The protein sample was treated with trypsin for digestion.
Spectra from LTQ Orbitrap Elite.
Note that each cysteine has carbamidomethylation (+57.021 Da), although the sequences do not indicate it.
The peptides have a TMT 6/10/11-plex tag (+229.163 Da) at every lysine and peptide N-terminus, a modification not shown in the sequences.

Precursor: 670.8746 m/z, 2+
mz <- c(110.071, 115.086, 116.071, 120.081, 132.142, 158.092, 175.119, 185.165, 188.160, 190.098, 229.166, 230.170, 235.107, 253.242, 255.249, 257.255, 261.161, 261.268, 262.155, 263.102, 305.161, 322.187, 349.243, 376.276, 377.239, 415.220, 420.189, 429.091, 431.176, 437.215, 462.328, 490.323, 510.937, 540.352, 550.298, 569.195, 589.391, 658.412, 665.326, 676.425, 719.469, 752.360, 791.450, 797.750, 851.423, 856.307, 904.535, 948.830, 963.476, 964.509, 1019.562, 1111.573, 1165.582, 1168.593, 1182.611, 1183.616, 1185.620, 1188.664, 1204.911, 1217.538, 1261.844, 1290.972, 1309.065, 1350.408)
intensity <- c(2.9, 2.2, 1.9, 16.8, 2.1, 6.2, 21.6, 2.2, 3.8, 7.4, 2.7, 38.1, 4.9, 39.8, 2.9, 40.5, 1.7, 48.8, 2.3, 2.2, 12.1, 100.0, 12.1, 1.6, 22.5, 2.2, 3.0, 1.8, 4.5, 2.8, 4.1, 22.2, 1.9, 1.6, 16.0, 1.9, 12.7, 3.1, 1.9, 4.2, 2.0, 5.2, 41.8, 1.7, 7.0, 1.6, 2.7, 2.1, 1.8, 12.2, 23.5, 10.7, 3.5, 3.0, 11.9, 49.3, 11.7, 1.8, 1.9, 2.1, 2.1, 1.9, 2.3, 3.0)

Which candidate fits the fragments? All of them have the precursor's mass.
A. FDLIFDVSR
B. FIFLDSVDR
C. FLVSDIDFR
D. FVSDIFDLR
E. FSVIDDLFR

Best fit: C
The matched b and y ions number 4 for A, 5 for B, 15 for C, 5 for D and 9 for E.

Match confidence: 99%
Assigned peaks:
120.081,immonium F
158.092,y1-NH3
175.119,y1
230.170,tag ion
235.107,DF-CO internal
263.102,DF internal
305.161,y2-NH3
322.187,y2
349.243,a1
377.239,b1
415.220,LVSD internal
420.189,y3-NH3
431.176,SDID internal
437.215,y3
462.328,a2
490.323,b2
550.298,y4
589.391,b3
658.412,b4-H2O
665.326,y5
676.425,b4
752.360,y6
791.450,b5
851.423,y7
904.535,b6
964.509,y8
1019.562,b7